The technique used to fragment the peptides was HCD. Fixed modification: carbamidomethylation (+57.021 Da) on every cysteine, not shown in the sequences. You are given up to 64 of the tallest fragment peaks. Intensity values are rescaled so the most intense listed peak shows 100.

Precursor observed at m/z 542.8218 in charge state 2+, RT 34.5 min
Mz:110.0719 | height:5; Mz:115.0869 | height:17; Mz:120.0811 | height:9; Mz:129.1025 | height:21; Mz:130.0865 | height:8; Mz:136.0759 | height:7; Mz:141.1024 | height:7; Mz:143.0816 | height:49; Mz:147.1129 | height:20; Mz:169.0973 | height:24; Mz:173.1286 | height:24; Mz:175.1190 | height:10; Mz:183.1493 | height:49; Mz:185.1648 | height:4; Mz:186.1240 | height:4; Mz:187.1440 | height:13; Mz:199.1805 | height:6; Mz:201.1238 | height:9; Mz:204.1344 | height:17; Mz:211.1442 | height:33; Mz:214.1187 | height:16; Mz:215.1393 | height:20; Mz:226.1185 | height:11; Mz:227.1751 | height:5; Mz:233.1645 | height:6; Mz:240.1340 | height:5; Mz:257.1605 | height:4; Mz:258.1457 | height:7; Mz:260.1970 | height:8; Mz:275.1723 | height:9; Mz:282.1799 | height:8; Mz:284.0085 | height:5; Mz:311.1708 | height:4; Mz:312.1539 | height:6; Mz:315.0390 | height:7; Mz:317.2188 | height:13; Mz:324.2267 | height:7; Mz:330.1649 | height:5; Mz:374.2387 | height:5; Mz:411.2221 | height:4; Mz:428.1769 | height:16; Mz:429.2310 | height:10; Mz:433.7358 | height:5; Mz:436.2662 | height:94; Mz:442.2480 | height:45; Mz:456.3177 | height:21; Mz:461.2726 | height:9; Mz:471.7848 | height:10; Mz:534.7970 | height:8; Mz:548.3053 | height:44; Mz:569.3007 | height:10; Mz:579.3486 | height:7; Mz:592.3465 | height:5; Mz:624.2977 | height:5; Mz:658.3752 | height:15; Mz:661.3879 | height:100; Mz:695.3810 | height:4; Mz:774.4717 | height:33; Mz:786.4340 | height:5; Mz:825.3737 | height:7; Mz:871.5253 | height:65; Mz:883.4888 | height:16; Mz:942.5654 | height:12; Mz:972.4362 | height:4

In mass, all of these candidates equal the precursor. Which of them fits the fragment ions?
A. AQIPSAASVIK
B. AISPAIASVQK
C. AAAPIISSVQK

Option C: AAAPIISSVQK. b and y ions with a match: 2 for A, 4 for B and 14 for C.

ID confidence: very high, 99%
Peak assignments: 115.0869 -> a2 | 129.1025 -> y1-H2O | 130.0865 -> y1-NH3 | 141.1024 -> int AP-CO | 143.0816 -> b2 | 147.1129 -> y1 | 169.0973 -> int AP | 173.1286 -> int IS-CO | 183.1493 -> int PI-CO | 186.1240 -> a3 | 199.1805 -> int II-CO | 201.1238 -> int IS | 211.1442 -> int PI | 214.1187 -> b3 | 227.1751 -> int II | 240.1340 -> int AAP | 257.1605 -> y2-H2O | 258.1457 -> y2-NH3 | 275.1723 -> y2 | 282.1799 -> int API | 311.1708 -> b4 | 324.2267 -> int PII | 374.2387 -> y3 | 436.2662 -> y8 2+ | 461.2726 -> y4 | 471.7848 -> y9 2+ | 548.3053 -> y5 | 661.3879 -> y6 | 774.4717 -> y7 | 871.5253 -> y8 | 942.5654 -> y9